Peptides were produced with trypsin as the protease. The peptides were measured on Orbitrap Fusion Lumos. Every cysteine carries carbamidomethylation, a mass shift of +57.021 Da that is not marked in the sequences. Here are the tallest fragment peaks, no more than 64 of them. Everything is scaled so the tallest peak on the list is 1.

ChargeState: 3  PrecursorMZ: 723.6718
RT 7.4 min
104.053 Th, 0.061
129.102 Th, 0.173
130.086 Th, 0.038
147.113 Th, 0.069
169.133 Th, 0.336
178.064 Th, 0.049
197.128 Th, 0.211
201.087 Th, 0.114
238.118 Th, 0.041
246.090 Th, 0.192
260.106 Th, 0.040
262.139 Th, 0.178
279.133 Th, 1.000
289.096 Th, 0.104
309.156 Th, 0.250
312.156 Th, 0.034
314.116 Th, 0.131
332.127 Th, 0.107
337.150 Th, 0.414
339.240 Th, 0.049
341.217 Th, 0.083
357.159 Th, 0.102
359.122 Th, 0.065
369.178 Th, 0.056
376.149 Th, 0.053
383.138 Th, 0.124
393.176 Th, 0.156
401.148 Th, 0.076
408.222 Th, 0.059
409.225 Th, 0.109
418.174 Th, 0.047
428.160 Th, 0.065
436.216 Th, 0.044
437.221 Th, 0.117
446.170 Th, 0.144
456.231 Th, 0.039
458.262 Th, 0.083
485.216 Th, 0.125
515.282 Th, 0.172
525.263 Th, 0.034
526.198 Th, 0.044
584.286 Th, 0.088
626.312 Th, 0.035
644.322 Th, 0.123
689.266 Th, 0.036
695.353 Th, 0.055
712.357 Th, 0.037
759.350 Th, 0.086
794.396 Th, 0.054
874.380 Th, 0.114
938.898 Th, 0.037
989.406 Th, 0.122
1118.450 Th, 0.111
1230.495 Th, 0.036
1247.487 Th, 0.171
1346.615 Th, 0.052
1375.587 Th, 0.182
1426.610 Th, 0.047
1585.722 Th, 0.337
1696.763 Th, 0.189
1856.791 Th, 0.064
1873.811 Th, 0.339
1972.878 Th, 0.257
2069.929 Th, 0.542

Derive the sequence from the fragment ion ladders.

Charge 3+ and m/z 723.6718 put the neutral mass of the precursor at 2167.994 Da.

y series, read from the C-terminus, beginning at water plus a proton (19.018):
y1 147.113: +128.095 = K
y2 262.139: +115.026 = D
y4 458.262: +196.123 = possibly P + V (order not shown)
y5 515.282: +57.020 = G
y6 644.322: +129.040 = E
y7 759.350: +115.028 = D
y8 874.380: +115.030 = D
y9 989.406: +115.026 = D
y10 1118.450: +129.044 = E
y11 1247.487: +129.037 = E
y12 1375.587: +128.100 = K
y14 1585.722: +210.135 = possibly L/I + P (order not shown)
y16 1873.811: +288.089 = possibly C(+57.02) + Q (order not shown)
y17 1972.878: +99.067 = V
y18 2069.929: +97.051 = P
Step from the final y ion to the whole peptide (MH+): 99.07 = V

b ladder, read from the N-terminal end, beginning with a proton (1.007):
b2 197.128: +196.121 = possibly P + V (order not shown)
b4 456.231: +259.103 = possibly C(+57.02) + V, or M + Q (order not shown)
b5 584.286: +128.055 = Q

The complement of y 1873.811 lies 160.03 from b 456.231: C(+57.02)

These singly charged ions give only part of the sequence: VPVCQ(210.135 Da)KEEDDDEG(196.123 Da)DK.

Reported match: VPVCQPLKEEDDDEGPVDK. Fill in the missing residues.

PL accounts for the 210.135 gap (calc. 210.137).
PV accounts for the 196.123 gap (calc. 196.121).
The peptide's calculated mass is 2167.994 Da.

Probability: 99%
Fragment assignments: y1-H2O 129.10 | y1-NH3 130.09 | y1 147.11 | a2 169.13 | b2 197.13 | internal VC 260.11 | y2 262.14 | internal CQ 289.10 | internal PVD 312.16 | internal PLK 339.24 | internal PVC 357.16 | internal GPVD 369.18 | b4 456.23 | y4 458.26 | internal PVCQ 485.22 | y5 515.28 | b5 584.29 | y6-H2O 626.31 | y6 644.32 | internal PVCQPL 695.35 | y7 759.35 | y8 874.38 | y9 989.41 | y10 1118.45 | y11 1247.49 | y12 1375.59 | y14 1585.72 | y15-NH3 1696.76 | y16-NH3 1856.79 | y16 1873.81 | y17 1972.88 | y18 2069.93